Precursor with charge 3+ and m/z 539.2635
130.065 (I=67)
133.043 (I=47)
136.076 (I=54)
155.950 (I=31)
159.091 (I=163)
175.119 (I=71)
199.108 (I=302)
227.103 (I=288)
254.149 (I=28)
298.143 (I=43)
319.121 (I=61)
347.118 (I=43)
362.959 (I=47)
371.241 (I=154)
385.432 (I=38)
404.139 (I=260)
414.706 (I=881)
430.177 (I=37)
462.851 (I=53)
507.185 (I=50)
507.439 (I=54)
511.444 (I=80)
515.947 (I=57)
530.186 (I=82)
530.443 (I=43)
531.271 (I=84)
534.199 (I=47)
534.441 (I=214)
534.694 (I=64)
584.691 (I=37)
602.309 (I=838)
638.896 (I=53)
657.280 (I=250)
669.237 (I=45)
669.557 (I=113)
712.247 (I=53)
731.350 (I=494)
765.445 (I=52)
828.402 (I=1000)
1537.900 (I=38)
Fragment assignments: 175.119 y_1 +R, 371.241 y_3 +PV, 531.271 y_4 +C[Carbamidomethyl], 602.309 y_5 +A, 731.350 y_6 +E, 828.402 y_7 +P, 414.706 y_7 2+, 347.118 b_2 +C[Carbamidomethyl]W, 404.139 b_3 +G, 657.280 b_6-H2O, 133.043 a_1, 319.121 a_2, 199.108 int(PE-CO), 227.103 int(PE), 298.143 int(PEA), 159.091 imm. W
Peptide matches:
1) C[Carbamidomethyl]WGIGTIPEAC[Carbamidomethyl]PVR (secure, 99%)
Modifications: carbamidomethylation on C1 and carbamidomethylation on C11
Elemental formula: C70H110N20O20S2
Calculated mass: 1614.7647 Da
Explained intensity: 78%
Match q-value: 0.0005
Taxon: Homo sapiens
Order taken from the database: C1-W2, I4-I7, P12-V13

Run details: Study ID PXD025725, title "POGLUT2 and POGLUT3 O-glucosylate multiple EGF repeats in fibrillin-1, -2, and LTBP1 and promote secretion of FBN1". The sample material stems from Homo sapiens. Sample conditions: strain: HEK293T; material: recombinant protein purified from conditioned medium; genotype: wild type; protein: FBN2 N-terminal fragment. The peptides result from digestion with trypsin. These are HCD spectra acquired on Q Exactive.